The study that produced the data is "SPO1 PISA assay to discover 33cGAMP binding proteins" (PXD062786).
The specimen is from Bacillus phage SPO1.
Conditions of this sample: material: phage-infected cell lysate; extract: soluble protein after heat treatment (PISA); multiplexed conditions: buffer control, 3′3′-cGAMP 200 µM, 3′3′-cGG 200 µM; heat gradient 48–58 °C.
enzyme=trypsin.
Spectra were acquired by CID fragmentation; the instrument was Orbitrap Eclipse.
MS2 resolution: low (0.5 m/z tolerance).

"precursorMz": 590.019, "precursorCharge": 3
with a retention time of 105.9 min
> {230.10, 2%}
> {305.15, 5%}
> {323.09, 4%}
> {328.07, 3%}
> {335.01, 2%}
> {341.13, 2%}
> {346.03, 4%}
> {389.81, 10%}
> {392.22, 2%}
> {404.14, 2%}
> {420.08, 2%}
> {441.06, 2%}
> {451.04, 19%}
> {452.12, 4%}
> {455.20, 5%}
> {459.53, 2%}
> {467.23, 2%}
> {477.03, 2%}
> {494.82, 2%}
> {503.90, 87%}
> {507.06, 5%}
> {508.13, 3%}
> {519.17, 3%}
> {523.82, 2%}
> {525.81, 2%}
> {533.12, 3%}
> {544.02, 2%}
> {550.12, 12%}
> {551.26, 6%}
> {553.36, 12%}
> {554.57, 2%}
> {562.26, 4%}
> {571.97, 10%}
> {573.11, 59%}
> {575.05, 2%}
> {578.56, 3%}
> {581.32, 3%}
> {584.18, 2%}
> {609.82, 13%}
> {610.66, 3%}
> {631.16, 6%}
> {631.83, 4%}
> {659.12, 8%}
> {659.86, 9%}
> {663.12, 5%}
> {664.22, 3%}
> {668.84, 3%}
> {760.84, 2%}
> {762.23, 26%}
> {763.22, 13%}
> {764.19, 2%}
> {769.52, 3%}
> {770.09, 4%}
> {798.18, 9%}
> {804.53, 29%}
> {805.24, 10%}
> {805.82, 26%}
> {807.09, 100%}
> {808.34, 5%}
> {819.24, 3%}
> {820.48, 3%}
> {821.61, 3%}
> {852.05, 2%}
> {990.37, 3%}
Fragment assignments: y1 (451.04), y2 (550.12), y4 (762.23), y6 (990.37), y8^2 (631.16), b2 (507.06), b3 (663.12), b4^2 (389.81), b6^2 (503.90), b8^2 (609.82), b9^2 (659.12), y2-NH3 (533.12), y7^2 or b7^2 (553.36), y1 iso1 (452.12), y4 iso1 (763.22)
First choice: [TMTpro]-SDRDLDVLVK[TMTpro] (prob. 0.99)
Modifications: a TMTpro tag on the N-terminus and a TMTpro tag on K10; Chemical formula: C65[13C]14H136N16[15N]4O24; Share of listed intensity explained: 38%; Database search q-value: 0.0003; Neutral mass: 1767.035 Da; Order not shown by the fragments: S1-D2, L5-D6, V7-L8